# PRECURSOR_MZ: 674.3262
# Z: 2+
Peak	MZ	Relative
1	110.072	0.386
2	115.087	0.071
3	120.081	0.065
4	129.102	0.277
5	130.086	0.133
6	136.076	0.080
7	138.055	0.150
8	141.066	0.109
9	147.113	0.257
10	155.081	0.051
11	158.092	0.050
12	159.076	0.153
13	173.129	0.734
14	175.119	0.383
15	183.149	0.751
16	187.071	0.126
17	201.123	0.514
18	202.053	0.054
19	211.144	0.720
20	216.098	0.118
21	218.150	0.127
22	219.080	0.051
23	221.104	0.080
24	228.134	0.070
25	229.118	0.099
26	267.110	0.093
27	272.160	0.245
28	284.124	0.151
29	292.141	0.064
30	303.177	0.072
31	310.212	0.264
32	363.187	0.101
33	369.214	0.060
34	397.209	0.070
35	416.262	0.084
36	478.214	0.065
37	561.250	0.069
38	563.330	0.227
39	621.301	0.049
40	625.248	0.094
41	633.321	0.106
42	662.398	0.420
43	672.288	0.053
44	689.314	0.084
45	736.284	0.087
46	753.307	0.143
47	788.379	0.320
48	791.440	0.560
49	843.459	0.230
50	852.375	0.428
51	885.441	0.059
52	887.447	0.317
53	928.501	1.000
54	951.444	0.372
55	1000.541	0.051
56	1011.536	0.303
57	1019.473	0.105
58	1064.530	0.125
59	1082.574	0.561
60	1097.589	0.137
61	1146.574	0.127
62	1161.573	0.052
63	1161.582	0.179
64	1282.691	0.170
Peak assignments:
- 147.113: y1
- 363.187: y3
- 478.214: y4
- 625.248: y5
- 753.307: y6
- 852.375: y7
- 951.444: y8
- 1064.530: y9
- 1161.582: y10
- 187.071: b2
- 284.124: b3
- 397.209: b4
- 129.102: y1-H2O
- 130.086: y1-NH3
- 561.250: y5-CH4SO
- 689.314: y6-CH4SO
- 736.284: y6-NH3
- 788.379: y7-CH4SO
- 887.447: y8-CH4SO
- 1097.589: y10-CH4SO
- 159.076: a2
- 369.214: a4
Suggested sequence: GEPLVVQM[+15.9949]DSEK (confident)
Intensity explained: 28% | Cleavages seen: 9 of 11 | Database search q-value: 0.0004 | Precursor neutral mass: 1346.638 Da

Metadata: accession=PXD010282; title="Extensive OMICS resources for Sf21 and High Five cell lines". Organisms in this study: Spodoptera frugiperda and Trichoplusia ni. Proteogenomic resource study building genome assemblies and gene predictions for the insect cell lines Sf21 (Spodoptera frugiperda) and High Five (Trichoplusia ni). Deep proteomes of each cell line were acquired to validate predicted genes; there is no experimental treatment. The sample: strain: Sf21; material: cells; extract: tryptic peptides, high pH reversed-phase prefractionated; method: MaxQuant Andromeda peak list, HCD FTMS. Proteins were subjected to digestion with trypsin. The software merged each recognised isotope cluster into one peak at charge 1.